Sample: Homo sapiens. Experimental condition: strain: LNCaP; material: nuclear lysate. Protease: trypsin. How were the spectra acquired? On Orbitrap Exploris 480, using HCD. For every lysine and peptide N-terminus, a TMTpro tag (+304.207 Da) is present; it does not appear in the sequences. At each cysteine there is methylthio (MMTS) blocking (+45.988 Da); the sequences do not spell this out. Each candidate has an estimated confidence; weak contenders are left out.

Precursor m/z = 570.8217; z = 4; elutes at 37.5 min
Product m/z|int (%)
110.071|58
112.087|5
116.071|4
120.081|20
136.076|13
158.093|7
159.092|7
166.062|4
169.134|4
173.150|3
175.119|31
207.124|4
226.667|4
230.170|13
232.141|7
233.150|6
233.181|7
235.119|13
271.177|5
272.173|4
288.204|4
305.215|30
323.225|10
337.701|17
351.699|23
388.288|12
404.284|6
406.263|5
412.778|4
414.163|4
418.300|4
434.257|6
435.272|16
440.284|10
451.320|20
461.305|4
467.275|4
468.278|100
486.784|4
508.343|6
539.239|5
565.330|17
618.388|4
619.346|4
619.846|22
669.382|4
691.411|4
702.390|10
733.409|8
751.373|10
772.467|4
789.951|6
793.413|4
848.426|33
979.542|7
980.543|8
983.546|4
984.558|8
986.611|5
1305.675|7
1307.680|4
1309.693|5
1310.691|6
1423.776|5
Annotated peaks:
- y1, 175.119
- y2, 288.204
- y3, 435.272
- y7, 751.373
- y8, 848.426
- y11²⁺, 733.409
- y12²⁺, 789.951
- b1, 468.278
- b2, 565.330
- b3, 702.390
- b3²⁺, 351.699
- y1-NH3, 158.093
- y2-NH3, 271.177
- a1, 440.284
- internal PH-CO, 207.124
- internal PH, 235.119
- internal PGGSD, 414.163
- internal GQK, 618.388
- immonium H, 110.071
- immonium R-NH3, 112.087
- immonium F, 120.081
- immonium Y, 136.076
- cleaved tag, 305.215
Candidate: YPHLGQKPGGSDFLR - high
Elemental formula: C92[13C]14H164N24[15N]4O27 | Calculated monoisotopic mass: 2279.2672 Da | Precursor mass error: -4.2 ppm | Matched intensity: 61% | Bond coverage: 9 of 14 | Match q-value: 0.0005 | Protein's organism: Homo sapiens | Order not shown by the fragments: G5-K7, G9-D12